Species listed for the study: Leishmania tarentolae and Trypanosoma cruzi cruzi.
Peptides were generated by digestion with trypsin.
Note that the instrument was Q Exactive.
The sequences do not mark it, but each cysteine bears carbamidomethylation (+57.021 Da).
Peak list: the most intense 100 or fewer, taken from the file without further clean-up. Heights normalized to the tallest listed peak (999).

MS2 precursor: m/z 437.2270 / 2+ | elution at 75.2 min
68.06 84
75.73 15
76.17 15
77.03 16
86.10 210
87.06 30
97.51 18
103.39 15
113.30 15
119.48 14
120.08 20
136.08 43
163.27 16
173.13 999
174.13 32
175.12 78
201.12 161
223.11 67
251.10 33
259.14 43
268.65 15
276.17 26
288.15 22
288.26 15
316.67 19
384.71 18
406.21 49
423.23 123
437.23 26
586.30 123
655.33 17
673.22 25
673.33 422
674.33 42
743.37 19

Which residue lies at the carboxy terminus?
Arginine (R).

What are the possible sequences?
SLSYFTR - 99%

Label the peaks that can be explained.
y1 = 175.12, y2 = 276.17, y3 = 423.23, y4 = 586.30, y5 = 673.33, b2 = 201.12, b3 = 288.15, y2-NH3 = 259.14, y3-NH3 = 406.21, y6-H2O 2+ = 384.71, a2 = 173.13, precursor 2+ = 437.23, SY-CO internal = 223.11, SY internal = 251.10, imm. L/I = 86.10, imm. F = 120.08, imm. Y = 136.08, a2 iso1 = 174.13, y5 iso1 = 674.33

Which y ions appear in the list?
y1, y2, y3, y4 and y5.

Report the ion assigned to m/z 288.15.
Ion: b3. m/z: 288.15. Corresponds to the first 3 residues (SLS), charge 1+.